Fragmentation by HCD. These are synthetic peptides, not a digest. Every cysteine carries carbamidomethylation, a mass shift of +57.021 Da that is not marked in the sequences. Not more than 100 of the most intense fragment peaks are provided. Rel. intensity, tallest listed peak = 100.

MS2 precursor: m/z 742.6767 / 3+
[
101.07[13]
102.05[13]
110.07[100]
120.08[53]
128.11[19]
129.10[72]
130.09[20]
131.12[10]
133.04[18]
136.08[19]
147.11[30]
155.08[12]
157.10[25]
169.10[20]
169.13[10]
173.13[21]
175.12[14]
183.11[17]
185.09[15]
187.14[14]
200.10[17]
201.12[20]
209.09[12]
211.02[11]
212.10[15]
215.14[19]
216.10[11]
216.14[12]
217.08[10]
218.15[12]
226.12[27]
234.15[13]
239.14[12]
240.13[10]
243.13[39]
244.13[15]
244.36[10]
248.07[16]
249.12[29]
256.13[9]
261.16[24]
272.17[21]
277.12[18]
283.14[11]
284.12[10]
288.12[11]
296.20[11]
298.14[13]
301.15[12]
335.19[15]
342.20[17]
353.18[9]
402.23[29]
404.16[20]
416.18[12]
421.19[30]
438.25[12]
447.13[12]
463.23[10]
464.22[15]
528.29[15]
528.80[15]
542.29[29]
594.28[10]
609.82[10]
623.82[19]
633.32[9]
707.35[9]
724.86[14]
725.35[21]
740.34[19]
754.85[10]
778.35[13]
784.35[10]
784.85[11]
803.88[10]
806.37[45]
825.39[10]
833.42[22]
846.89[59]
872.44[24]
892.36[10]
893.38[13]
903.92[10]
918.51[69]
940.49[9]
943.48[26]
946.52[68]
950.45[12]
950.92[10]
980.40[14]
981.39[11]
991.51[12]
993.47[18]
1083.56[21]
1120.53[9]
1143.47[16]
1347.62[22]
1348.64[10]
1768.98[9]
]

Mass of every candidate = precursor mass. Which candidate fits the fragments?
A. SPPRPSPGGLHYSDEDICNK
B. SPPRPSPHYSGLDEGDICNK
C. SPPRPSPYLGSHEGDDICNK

Candidate A. Matching b and y ions: 16 for A, 6 for B and 6 for C.

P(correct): 99%
Assigned peaks:
102.05 → imm(E)
110.07 → imm(H)
129.10 → y1-H2O
130.09 → y1-NH3
133.04 → imm(C(cam))
136.08 → imm(Y)
147.11 → y1
157.10 → a2
185.09 → b2
212.10 → int(PGG)
244.13 → y2-NH3
261.16 → y2
404.16 → y3-NH3
421.19 → y3
438.25 → b4
447.13 → int(SDED)
542.29 → b11++
623.82 → b12++
724.86 → b14++
725.35 → b14++ isotope
778.35 → y6
833.42 → b9
846.89 → b16++
893.38 → y7
918.51 → a10
946.52 → b10
980.40 → y8
1083.56 → b11
1143.47 → y9